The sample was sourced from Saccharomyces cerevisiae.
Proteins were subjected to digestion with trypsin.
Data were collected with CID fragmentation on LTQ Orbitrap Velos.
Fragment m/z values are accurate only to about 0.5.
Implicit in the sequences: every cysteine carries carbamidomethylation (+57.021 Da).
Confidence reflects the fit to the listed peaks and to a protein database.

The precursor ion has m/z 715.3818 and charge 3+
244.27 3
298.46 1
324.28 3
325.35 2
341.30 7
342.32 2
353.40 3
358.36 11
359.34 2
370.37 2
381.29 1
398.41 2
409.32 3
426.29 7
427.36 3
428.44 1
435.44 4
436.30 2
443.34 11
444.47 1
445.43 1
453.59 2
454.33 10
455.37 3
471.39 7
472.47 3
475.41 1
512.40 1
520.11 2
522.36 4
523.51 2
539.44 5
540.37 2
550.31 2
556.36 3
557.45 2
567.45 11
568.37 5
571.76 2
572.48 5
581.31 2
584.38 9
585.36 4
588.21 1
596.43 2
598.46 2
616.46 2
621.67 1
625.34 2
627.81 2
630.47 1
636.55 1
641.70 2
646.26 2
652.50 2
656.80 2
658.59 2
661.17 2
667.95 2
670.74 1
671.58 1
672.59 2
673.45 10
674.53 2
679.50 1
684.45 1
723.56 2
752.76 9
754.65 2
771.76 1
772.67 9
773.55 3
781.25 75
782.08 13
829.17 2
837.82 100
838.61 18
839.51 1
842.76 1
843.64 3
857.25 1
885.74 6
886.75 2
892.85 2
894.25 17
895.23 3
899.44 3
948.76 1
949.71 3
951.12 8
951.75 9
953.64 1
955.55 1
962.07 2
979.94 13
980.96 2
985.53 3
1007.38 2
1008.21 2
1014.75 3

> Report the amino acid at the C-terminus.
R = arginine.

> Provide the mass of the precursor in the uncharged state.
2143.124 Da, found by subtracting 1.00728 from the m/z and multiplying the difference by 3.

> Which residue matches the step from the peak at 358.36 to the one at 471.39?
The gap is 113.03, which matches leucine or isoleucine (L/I), residue mass 113.08.

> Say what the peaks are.
244.27 = b2, 341.30 = b3-17, 358.36 = b3, 359.34 = b3 isotope, 435.44 = y3, 443.34 = a4 or y7^2, 454.33 = b4-17, 455.37 = b4-17 isotope, 471.39 = b4, 472.47 = b4 isotope, 567.45 = b5-17, 568.37 = b5-17 isotope, 572.48 = y4, 584.38 = b5, 585.36 = b5 isotope, 673.45 = y5, 674.53 = y5 isotope, 723.56 = b7-17, 752.76 = y12^2, 772.67 = y6, 773.55 = y6 isotope, 781.25 = y13^2, 837.82 = y14^2, 885.74 = y7, 886.75 = y7 isotope, 894.25 = y15^2, 951.12 = y16^2, 979.94 = y17^2, 1014.75 = y8

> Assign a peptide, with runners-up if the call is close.
WGNILGVNEFEIVTHHLR[Label:13C(6)15N(4)], 99%

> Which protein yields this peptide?
Mitochondrial metal transporter 1 (MMT1, Q03218), residues 443 to 460.

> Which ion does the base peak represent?
The peak at m/z 837.82 is assigned to y14^2, which represents the last 14 residues (LGVNEFEIVTHHLR), charge 2+.

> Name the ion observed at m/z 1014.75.
m/z 1014.75: y8, the last 8 residues (EIVTHHLR), charge 1+.

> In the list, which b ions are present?
b2, b3, b4 and b5.